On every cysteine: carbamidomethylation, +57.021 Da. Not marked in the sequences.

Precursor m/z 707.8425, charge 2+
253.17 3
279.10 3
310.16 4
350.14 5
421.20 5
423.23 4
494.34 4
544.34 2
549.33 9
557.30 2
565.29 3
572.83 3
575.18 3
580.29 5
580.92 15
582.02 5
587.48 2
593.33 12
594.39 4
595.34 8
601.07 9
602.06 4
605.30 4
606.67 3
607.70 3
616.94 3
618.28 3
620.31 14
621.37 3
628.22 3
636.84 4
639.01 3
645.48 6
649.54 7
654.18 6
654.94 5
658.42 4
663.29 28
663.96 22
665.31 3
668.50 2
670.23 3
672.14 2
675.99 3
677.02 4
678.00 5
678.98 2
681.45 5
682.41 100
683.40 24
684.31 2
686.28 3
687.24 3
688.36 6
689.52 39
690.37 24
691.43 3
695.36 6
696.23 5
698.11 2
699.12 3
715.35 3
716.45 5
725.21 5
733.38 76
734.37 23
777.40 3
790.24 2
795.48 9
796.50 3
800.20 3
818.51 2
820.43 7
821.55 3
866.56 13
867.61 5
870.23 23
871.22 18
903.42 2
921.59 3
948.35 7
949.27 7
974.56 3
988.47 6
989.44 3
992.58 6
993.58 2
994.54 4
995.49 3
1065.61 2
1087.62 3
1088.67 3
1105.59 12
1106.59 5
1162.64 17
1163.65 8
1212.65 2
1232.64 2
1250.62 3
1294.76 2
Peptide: DYAAQAISTALGYA [0.99]
Elemental formula: C63H95N15O22
Theoretical neutral mass: 1413.6776 Da
Mass error: -5.1 ppm
Cleavages seen: 11 of 13
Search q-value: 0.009
From protein: Uncharacterized protein (CHLRE_13g576200v5, A0A2K3D005)
Position in protein: 383-396
Protein's organism: Chlamydomonas reinhardtii
Observed mass: 1413.670 Da
Peptide ends: one end was not made by the enzyme
Order not shown by the fragments: D1-Y2, Y13-A14
Ion assignments:
- y2, 253.17
- y3, 310.16
- y4, 423.23
- y5, 494.34
- y6, 595.34
- y7, 682.41
- y8, 795.48
- y9, 866.56
- y10, 994.54
- y11, 1065.61
- b2, 279.10
- b3, 350.14
- b4, 421.20
- b5, 549.33
- b6, 620.31
- b7, 733.38
- b8, 820.43
- b9, 921.59
- b10, 992.58
- b11, 1105.59
- b12, 1162.64
- b7-H2O, 715.35
- b7-NH3, 716.45
- b9-H2O, 903.42
- b10-H2O, 974.56
- b11-H2O, 1087.62
- b6 isotope, 621.37
- y7 isotope, 683.40
- b7 isotope, 734.37
- y8 isotope, 796.50
- b8 isotope, 821.55
- y9 isotope, 867.61
- b10 isotope, 993.58
- y10 isotope, 995.49
- b11 isotope, 1106.59
- b12 isotope, 1163.65

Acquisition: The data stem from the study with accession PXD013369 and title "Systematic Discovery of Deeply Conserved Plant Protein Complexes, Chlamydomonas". The sample comes from Chlamydomonas reinhardtii. Conditions of this sample: run type: fraction series; strain: UTEX 2337 (cell wall-less); material: whole cells; extract: nuclear extract (CelLytic PN kit); method: size exclusion fractionation (BioSep-SEC-s4000), Orbitrap Fusion; fraction: 34. Digestion protease: trypsin. Low-resolution MS/MS; allow 0.5 m/z on fragment masses.